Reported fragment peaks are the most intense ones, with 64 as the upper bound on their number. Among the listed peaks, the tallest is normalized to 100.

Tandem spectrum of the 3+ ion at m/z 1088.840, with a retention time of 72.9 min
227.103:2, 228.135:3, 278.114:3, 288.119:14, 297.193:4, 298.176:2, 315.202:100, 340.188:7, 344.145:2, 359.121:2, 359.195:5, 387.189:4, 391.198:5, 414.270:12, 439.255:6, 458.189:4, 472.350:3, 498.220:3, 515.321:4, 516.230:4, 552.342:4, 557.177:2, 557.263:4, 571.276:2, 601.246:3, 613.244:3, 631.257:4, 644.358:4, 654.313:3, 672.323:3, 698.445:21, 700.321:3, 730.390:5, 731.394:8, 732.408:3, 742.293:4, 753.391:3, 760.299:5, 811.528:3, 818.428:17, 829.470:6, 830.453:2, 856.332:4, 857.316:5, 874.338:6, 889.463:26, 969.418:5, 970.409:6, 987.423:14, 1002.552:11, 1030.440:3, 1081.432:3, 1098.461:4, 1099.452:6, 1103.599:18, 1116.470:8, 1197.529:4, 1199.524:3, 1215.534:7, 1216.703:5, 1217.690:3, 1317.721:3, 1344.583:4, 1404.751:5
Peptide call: TADVEDENLEVENDDTASTLTIASSETVPAK
Estimated probability: 99%
Also possible: -
PTMs: none
Chemical formula: C134H218N34O60
Intensity explained: 76%
Backbone bonds with an ion: 21 of 30
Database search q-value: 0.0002
Taxon: Dreissena polymorpha
Neutral mass: 3263.498 Da
Fragment matches: 228.14 internal NL, 288.12 b3, 297.19 y3-H2O, 298.18 y3-NH3, 315.20 y3, 344.15 internal DVE, 359.12 internal DEN, 359.20 a4, 387.19 b4, 414.27 y4, 458.19 internal VEND, 498.22 b5-H2O, 515.32 y5, 516.23 b5, 613.24 b6-H2O, 631.26 b6, 644.36 y6, 731.39 y7, 742.29 b7-H2O, 760.30 b7, 818.43 y8, 856.33 b8-H2O, 857.32 b8-NH3, 874.34 b8, 889.46 y9, 969.42 b9-H2O, 970.41 b9-NH3, 987.42 b9, 1002.55 y10, 1098.46 b10-H2O, 1099.45 b10-NH3, 1103.60 y11, 1116.47 b10, 1197.53 b11-H2O, 1215.53 b11, 1317.72 y13, 1344.58 b12, 1404.75 y14

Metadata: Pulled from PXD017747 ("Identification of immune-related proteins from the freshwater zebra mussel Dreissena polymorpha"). Organism: Dreissena polymorpha. Protease for the digest: trypsin. Note that the instrument was Q Exactive HF.